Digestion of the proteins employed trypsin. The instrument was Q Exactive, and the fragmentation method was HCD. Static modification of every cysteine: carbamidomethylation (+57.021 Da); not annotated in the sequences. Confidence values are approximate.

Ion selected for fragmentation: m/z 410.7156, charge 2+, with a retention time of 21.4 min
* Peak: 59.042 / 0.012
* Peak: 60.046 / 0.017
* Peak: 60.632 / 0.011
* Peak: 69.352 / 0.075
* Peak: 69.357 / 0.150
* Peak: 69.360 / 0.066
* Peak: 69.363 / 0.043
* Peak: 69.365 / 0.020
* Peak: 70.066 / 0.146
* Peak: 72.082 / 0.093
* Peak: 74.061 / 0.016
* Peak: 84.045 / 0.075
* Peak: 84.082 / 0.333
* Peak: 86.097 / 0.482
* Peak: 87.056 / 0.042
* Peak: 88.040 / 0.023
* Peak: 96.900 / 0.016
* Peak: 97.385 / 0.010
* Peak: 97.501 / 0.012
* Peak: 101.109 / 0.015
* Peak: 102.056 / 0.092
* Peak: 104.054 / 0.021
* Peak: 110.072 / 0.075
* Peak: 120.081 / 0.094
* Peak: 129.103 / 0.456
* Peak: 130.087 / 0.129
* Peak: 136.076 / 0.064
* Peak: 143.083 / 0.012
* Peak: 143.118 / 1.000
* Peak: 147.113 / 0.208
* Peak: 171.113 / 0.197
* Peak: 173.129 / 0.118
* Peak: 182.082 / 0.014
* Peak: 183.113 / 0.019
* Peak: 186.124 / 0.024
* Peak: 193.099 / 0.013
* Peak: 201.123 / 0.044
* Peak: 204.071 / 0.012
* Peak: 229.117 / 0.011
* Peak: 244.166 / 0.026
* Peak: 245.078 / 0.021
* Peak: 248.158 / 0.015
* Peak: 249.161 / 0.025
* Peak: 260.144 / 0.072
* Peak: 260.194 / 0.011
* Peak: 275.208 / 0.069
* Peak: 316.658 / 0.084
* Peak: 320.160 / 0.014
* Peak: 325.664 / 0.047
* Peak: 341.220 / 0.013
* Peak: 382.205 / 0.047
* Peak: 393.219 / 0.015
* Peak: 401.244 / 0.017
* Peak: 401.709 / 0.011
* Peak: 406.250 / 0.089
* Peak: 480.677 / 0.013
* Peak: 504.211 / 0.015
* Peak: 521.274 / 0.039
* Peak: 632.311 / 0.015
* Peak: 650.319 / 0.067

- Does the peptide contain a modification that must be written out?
  The answer is no.

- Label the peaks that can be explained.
  - y1, 147.113
- y2, 275.208
- y3, 406.250
- y4, 521.274
- y5, 650.319
- y5++, 325.664
- y6++, 382.205
- b2, 171.113
- y1-H2O, 129.103
- y1-NH3, 130.087
- y5-H2O, 632.311
- y5-H2O++, 316.658
- a2, 143.118
- precursor-H2O++, 401.709
- internal-ED, 245.078
- internal-MK, 260.144
- internal-EDMK, 504.211
- E-H2O immonium, 84.045
- K-NH3 immonium, 84.082
- L/I immonium, 86.097
- D immonium, 88.040
- K immonium, 101.109
- E immonium, 102.056
- M immonium, 104.054

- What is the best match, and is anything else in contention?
  GLEDMKK
Confidence: confident